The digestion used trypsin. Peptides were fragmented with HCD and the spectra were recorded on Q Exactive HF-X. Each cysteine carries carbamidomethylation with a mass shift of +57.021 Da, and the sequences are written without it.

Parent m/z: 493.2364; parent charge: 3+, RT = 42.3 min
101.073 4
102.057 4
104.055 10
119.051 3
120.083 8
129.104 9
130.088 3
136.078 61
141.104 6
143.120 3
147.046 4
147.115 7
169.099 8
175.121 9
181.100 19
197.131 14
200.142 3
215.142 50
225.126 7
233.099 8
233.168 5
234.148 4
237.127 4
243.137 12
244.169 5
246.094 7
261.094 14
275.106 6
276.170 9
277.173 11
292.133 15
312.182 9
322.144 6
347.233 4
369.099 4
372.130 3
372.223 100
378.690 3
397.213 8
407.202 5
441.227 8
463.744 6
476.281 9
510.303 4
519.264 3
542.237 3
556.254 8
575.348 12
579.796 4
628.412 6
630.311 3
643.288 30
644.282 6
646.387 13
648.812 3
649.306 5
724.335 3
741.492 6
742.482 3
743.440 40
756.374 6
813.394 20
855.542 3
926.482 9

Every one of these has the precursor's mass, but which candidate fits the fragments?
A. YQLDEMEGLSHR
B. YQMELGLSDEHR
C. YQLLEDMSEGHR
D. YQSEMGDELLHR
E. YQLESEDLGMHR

Choice B, YQMELGLSDEHR.

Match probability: 99%
Assignments: 175.121 [y1], 312.182 [y2], 441.227 [y3], 556.254 [y4], 643.288 [y5], 322.144 [y5++], 756.374 [y6], 378.690 [y6++], 813.394 [y7], 407.202 [y7++], 926.482 [y8], 463.744 [y8++], 292.133 [b2], 519.264 [y9-H2O++], 648.812 [y11-H2O++], 649.306 [y11-NH3++], 275.106 [b2-NH3], 101.073 [Q immonium], 102.057 [E immonium], 104.055 [M immonium], 136.078 [Y immonium]
Looks chimeric with: ELPAVEISK (2+, m/z 493.29): 147.115 [y1], 234.148 [y2], 243.137 [b2], 347.233 [y3], 476.281 [y4], 575.348 [y5], 646.387 [y6], 743.440 [y7]